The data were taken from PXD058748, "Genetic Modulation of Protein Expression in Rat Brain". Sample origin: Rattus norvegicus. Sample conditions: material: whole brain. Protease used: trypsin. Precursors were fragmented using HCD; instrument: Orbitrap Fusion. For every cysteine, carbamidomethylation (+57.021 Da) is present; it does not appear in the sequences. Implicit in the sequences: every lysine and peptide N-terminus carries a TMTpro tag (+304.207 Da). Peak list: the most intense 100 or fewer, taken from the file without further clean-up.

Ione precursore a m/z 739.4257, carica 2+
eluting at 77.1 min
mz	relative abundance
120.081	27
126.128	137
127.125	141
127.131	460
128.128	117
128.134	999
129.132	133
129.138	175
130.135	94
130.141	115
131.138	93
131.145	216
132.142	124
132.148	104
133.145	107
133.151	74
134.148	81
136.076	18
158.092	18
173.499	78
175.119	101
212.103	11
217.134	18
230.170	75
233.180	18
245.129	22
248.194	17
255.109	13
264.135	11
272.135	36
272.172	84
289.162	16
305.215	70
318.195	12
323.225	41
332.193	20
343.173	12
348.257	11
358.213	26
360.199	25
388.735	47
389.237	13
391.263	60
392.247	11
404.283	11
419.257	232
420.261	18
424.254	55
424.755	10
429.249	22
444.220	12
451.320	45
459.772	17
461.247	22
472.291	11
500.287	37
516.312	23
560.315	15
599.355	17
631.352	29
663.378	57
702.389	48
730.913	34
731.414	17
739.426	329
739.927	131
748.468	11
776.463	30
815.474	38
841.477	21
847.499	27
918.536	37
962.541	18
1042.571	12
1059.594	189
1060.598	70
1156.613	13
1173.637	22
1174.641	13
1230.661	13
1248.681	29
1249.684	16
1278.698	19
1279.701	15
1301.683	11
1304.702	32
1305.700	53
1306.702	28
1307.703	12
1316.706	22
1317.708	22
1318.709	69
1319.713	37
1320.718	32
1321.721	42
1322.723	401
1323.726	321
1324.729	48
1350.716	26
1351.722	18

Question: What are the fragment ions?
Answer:
F immonium	120.081
tag reporter	126.128
tag reporter	127.125
tag reporter	127.131
tag reporter	128.128
tag reporter	128.134
tag reporter	129.132
tag reporter	129.138
tag reporter	130.135
tag reporter	130.141
tag reporter	131.138
tag reporter	131.145
tag reporter	132.142
tag reporter	132.148
tag reporter	133.145
tag reporter	133.151
tag reporter	134.148
y1-NH3	158.092
y1	175.119
y2-NH3	272.135
y2	289.162
cleaved tag	305.215
y3-NH3	343.173
internal-PFL	358.213
y3	360.199
a1	391.263
b1	419.257
b1 M+1	420.261
internal-PFLA	429.249
y4-NH3	444.220
y4	461.247
internal-PFLAA	500.287
b2	516.312
y5	560.315
internal-PFLAAV	599.355
y6	631.352
b3	663.378
y7	702.389
parent-NH3++	730.913
parent-NH3++ M+1	731.414
parent++	739.426
parent++ M+1	739.927
a4	748.468
b4	776.463
y8	815.474
b5	847.499
b6	918.536
y9	962.541
y10-NH3	1042.571
y10	1059.594
y10 M+1	1060.598

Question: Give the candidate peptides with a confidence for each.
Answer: NPFLAAVTANR (prob. 99%)

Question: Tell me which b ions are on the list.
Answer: b1, b2, b3, b4, b5 and b6.